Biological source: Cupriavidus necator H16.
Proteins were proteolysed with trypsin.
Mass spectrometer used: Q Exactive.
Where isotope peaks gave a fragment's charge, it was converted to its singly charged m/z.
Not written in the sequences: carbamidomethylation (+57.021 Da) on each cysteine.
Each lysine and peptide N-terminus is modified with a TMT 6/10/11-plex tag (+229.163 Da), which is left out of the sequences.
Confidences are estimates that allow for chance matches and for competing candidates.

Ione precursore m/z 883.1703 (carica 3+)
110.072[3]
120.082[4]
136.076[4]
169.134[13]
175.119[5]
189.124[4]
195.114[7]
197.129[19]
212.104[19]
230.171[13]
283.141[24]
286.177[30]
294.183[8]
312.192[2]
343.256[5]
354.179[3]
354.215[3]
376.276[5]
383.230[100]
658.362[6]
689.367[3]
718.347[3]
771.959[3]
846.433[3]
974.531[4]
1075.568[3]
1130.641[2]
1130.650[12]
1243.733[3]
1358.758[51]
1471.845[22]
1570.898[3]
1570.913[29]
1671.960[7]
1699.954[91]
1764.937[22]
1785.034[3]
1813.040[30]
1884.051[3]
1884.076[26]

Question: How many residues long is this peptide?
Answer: The peptide has 21 residues.

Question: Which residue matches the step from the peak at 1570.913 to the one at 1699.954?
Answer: The gap equals 129.041 and corresponds to glutamate (E), which has a residue mass of 129.043.

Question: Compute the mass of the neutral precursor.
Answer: Subtract 1.00728 from the m/z and multiply the result by 3: 2646.489 Da.

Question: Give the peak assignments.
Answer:
189.124  y(2)
286.177  y(3)
383.230  y(4)
343.256  b(1)
658.362  b(4)
1130.650  b(6)
1243.733  b(7)
1358.758  b(8)
1471.845  b(9)
1570.913  b(10)
1699.954  b(11)
1813.040  b(12)
1884.076  b(13)
1671.960  a(11)
1785.034  a(12)
169.134  int. VP-CO
195.114  int. PP
197.129  int. VP
212.104  int. PN
283.141  int. APN
294.183  int. VPP
354.179  int. APNA
230.171  cleaved tag

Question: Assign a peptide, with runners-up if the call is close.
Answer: LAEDKDLDLVEIAPNAVPPVA, probability 99%

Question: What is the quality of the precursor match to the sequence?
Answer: The expected m/z is 883.1701, making the error +0.2 ppm.

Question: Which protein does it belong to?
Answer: Translation initiation factor IF-3 (infC, A0AAE5ZCV1), residues 39 to 59.

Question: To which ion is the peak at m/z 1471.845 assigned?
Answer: The ion b(9) accounts for m/z 1471.845: the first 9 residues (LAEDKDLDL), charge 1+.